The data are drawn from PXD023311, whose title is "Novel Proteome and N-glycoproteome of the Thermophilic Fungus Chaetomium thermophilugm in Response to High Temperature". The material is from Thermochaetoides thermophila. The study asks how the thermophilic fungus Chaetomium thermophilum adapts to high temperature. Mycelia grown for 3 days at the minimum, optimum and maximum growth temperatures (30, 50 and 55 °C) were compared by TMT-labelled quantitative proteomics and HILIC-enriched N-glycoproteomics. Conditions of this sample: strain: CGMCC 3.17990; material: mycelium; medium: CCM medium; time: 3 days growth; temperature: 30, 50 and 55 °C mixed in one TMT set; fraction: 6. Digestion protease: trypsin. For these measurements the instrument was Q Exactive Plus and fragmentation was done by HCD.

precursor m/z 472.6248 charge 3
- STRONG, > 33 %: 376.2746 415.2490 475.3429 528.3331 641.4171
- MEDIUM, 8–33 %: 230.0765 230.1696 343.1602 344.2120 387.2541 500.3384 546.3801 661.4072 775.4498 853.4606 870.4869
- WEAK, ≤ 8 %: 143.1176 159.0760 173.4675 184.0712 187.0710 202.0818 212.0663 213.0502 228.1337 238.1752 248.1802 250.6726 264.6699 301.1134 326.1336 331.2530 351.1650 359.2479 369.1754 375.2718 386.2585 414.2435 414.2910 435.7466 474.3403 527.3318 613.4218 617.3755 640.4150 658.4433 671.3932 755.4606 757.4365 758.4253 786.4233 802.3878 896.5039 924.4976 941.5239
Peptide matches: {"[TMT6plex]-NAILNDAVK[TMT6plex]": "very high"}
PTMs: a TMT 6/10/11-plex tag on the N-terminus and a TMT 6/10/11-plex tag on K9; Chemical formula: C57[13C]8H112N14[15N]2O18; Explained intensity: 90%; Bonds covered: 8 of 8; Taxon: Chaetomium thermophilum; Neutral mass: 1414.853 Da
Annotation:
int. DA-CO 159.0760
int. DA 187.0710
int. ND-CO 202.0818
int. LN 228.1337
int. ND 230.0765
tag ion 230.1696
y2^2 238.1752
int. NDA 301.1134
int. LND 343.1602
b1 344.2120
y1-NH3 359.2479
y1 376.2746
a2 387.2541
b2 415.2490
y2 475.3429
a3 500.3384
b3 528.3331
y3 546.3801
a4 613.4218
b4 641.4171
y4 661.4072
b5 755.4606
y5-H2O 757.4365
y5-NH3 758.4253
y5 775.4498
b6-NH3 853.4606
b6 870.4869
b7-NH3 924.4976
b7 941.5239